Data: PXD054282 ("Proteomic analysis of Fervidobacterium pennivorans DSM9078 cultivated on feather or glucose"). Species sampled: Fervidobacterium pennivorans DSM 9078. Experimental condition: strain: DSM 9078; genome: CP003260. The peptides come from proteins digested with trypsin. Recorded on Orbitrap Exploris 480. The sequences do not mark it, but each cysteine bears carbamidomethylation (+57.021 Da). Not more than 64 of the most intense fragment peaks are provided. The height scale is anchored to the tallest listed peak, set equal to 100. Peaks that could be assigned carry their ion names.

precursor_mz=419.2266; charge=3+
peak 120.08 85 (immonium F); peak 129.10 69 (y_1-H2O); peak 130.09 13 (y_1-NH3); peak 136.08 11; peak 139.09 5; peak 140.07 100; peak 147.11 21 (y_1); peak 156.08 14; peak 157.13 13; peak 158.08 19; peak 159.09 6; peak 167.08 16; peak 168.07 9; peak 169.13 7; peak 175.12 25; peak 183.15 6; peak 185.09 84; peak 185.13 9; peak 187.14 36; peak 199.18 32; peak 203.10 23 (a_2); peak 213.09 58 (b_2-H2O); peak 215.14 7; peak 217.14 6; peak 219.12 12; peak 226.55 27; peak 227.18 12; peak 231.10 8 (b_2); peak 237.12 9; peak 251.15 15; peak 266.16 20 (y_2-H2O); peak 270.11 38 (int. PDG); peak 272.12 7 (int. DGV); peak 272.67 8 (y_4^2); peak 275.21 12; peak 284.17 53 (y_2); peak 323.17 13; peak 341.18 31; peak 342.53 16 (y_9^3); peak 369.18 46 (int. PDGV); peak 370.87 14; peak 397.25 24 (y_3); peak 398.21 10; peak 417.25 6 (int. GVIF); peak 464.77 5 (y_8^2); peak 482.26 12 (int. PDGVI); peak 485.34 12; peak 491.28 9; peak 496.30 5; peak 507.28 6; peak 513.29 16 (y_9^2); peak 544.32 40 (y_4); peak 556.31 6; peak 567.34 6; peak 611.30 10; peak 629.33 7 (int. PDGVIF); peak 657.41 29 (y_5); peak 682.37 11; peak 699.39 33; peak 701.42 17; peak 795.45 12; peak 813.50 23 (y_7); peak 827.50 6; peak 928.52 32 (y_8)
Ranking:
  ETPDGVIFLHK 0.99
Mass error: -2.3 ppm; Backbone bonds with an ion: 8 of 10; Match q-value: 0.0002; From protein: DNA mismatch repair protein MutS (mutS, H9UDG6); Position in protein: 748-758; Organism: Fervidobacterium pennivorans; Measured neutral mass: 1254.658 Da